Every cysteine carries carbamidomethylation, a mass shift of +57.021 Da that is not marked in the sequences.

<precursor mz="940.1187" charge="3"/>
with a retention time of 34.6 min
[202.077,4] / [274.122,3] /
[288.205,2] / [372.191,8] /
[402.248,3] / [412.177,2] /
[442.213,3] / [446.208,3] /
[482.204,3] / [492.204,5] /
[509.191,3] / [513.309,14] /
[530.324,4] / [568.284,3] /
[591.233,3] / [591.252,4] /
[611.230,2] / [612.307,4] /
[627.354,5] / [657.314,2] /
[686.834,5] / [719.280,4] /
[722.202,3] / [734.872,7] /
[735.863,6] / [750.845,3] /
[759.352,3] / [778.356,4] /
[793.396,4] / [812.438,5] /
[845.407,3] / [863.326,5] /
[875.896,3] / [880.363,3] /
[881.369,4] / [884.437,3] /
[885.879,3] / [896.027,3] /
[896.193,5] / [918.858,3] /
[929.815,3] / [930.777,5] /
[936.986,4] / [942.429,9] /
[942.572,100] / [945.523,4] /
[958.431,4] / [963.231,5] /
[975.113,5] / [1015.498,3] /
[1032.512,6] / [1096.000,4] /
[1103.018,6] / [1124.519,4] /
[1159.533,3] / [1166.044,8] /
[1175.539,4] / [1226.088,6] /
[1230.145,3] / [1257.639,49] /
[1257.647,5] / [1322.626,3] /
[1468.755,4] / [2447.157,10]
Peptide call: SNAVVGSAGGCYLNPNPQGYGQNPQLR (90%)
Theoretical neutral mass: 2817.3253 Da
Share of listed intensity explained: 33%
Bonds covered: 8 of 26
Species: Caulobacter vibrioides
Peak labels: y2 +LR 288.205; y4 +PQ 513.309; y5 +N 627.354; y7 +GQ 812.438; y9 +GY 1032.512; y11 +PQ 1257.639; y13 +PN 1468.755; y13^2 734.872; y23 2447.157; b4 372.191; y9-NH3 1015.498; y22-NH3^2 1166.044; b11-H2O 942.429; internal-PQGY 446.208

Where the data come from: Sample organism: Caulobacter vibrioides NA1000. Sample conditions: strain: NA1000; material: whole cells. Digest: trypsin. MS instrument: timsTOF Pro.